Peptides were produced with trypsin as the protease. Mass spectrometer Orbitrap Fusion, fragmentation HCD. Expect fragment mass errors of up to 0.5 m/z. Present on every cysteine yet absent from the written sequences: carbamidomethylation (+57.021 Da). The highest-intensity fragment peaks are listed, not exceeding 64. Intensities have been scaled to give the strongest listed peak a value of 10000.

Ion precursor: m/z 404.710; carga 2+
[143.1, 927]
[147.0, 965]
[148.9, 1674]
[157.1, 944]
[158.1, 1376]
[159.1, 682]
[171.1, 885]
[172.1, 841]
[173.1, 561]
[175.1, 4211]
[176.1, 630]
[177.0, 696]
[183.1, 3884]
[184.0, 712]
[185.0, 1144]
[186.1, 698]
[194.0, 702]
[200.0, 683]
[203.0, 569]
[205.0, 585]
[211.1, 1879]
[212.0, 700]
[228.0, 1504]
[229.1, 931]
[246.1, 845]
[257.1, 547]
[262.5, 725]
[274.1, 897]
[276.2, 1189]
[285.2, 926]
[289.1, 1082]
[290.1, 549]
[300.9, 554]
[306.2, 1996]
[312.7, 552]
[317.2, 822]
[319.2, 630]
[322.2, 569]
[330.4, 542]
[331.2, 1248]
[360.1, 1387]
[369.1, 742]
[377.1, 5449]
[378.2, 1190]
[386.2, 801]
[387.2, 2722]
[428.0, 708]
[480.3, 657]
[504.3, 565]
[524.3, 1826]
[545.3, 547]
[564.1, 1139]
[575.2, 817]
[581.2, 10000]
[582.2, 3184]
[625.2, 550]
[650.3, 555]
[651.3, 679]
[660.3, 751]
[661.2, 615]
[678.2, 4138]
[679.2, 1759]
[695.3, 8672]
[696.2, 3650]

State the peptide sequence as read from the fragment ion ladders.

A neutral mass of 807.405 Da follows from the precursor at m/z 404.710 with charge 2+.

y fragments, read from the C-terminus, starting with one water and one proton (19.018):
y1 175.1: +156.1 = R
y2 306.2: +131.1 = M
y3 377.1: +70.9 = A
y4 524.3: +147.2 = F
y5 581.2: +56.9 = G
y6 695.3: +114.1 = N
Taking the last y ion from MH+ leaves 113.1 = L/I

b series, read from the N-terminus, beginning at a proton (1.007):
b2 228.0: +227.0 = tentatively A + R, or K/Q + V, or L/I + N, order unknown
b3 285.2: +57.2 = G

The matching sequence is LNGFAMR, which has a calculated mass of 807.406 Da. Telling L from I takes more than these masses.

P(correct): 0.99
Assigned peaks: 157.1 = y1-H2O; 175.1 = y1; 200.0 = a2; 211.1 = b2-NH3; 228.0 = b2; 257.1 = a3; 285.2 = b3; 289.1 = y2-NH3; 306.2 = y2; 360.1 = y3-NH3; 377.1 = y3; 378.2 = y3 iso1; 524.3 = y4; 581.2 = y5; 582.2 = y5 iso1; 678.2 = y6-NH3; 679.2 = y6-NH3 iso1; 695.3 = y6; 696.2 = y6 iso1